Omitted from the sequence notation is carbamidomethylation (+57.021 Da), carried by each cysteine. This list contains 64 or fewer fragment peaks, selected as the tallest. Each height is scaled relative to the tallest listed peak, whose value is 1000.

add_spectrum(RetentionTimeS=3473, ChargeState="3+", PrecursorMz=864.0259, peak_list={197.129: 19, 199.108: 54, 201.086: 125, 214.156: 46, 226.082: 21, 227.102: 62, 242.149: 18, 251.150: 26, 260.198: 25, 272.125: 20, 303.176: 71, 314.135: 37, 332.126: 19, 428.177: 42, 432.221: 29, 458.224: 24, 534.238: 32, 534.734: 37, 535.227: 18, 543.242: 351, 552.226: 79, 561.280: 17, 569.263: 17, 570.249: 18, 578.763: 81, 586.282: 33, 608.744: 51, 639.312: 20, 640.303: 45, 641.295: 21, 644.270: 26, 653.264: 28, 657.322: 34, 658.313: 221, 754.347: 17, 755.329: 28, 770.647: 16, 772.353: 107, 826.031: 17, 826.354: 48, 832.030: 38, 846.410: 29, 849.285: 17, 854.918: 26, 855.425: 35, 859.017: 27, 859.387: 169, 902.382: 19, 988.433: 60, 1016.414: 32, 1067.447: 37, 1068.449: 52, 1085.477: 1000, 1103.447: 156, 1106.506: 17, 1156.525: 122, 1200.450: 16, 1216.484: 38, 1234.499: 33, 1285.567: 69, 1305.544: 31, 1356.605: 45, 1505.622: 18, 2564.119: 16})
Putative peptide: QISEQADEDSMAEAPESNPEEQR (secure, 99%)
PTMs: none; Calculated mass: 2589.0773 Da; Cleavages seen: 16 of 22; Organism: Cricetulus griseus; Measured neutral mass: 2589.056 Da
Peaks accounted for: 199.108 internal PE-CO | 201.086 internal AE | 214.156 a(2) | 227.102 internal PE | 242.149 b(2) | 272.125 y(4)-H2O^2+ | 303.176 y(2) | 314.135 internal PES | 332.126 internal MAE | 428.177 internal PESN | 432.221 y(3) | 458.224 b(4) | 534.238 y(9)-H2O^2+ | 534.734 y(9)-NH3^2+ | 543.242 y(9)^2+ | 569.263 b(5)-NH3 | 570.249 y(10)-NH3^2+ | 578.763 y(10)^2+ | 586.282 b(5) | 639.312 b(6)-H2O | 640.303 b(6)-NH3 | 641.295 y(5)-NH3 | 657.322 b(6) | 658.313 y(5) | 754.347 b(7)-H2O | 755.329 b(7)-NH3 | 772.353 b(7) | 859.387 y(7) | 988.433 y(8) | 1016.414 b(9) | 1068.449 y(9)-NH3 | 1085.477 y(9) | 1103.447 b(10) | 1156.525 y(10) | 1216.484 b(11)-H2O | 1234.499 b(11) | 1285.567 y(11) | 1305.544 b(12) | 1356.605 y(12) | 1505.622 b(14)

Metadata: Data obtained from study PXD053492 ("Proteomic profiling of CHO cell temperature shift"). The biological source of the sample is Cricetulus griseus. Sample conditions: strain: CHO-K1 (monoclonal antibody producing); material: cells; medium: SFM-II; treatment: temperature shift to 31 °C. The peptides come from proteins digested with trypsin. Which instrument and fragmentation? Orbitrap Eclipse and HCD.